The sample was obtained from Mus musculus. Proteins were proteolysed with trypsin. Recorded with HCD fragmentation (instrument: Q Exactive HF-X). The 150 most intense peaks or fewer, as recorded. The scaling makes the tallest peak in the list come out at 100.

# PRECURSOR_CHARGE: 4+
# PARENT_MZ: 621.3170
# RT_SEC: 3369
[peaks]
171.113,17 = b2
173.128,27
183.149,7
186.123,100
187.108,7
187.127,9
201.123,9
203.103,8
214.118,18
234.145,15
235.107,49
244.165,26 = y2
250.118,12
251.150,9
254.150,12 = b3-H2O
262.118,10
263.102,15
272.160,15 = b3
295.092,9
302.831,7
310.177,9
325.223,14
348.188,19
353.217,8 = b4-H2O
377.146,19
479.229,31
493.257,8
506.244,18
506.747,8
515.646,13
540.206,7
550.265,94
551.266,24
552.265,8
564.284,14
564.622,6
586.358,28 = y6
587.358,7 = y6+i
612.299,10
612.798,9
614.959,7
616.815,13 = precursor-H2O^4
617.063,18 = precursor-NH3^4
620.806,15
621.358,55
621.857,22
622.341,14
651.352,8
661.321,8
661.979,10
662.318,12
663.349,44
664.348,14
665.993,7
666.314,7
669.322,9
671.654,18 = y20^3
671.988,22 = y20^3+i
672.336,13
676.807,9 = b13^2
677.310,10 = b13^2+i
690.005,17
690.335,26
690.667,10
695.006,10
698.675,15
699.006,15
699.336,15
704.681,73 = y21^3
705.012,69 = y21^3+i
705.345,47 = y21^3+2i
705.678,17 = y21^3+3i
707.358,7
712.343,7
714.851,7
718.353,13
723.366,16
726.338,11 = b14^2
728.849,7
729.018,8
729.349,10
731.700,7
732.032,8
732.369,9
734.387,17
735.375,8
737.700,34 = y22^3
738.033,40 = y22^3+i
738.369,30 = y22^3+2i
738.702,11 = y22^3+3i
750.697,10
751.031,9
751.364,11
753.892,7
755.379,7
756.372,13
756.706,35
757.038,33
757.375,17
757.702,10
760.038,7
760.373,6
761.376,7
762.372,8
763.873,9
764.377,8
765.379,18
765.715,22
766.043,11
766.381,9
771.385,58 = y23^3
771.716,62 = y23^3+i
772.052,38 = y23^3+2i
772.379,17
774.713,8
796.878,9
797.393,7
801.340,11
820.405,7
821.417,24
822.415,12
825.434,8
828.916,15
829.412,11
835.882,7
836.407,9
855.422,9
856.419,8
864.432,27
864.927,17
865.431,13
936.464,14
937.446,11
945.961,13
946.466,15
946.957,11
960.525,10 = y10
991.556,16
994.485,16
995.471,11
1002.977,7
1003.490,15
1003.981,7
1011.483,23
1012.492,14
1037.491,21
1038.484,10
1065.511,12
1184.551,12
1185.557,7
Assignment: GLTVVTRSPDSSNVASSTVGTALPK and a calcium ion in place of two protons (+37.947 Da), position not fixed by the fragments - weak, 40%
Observed mass: 2481.239 Da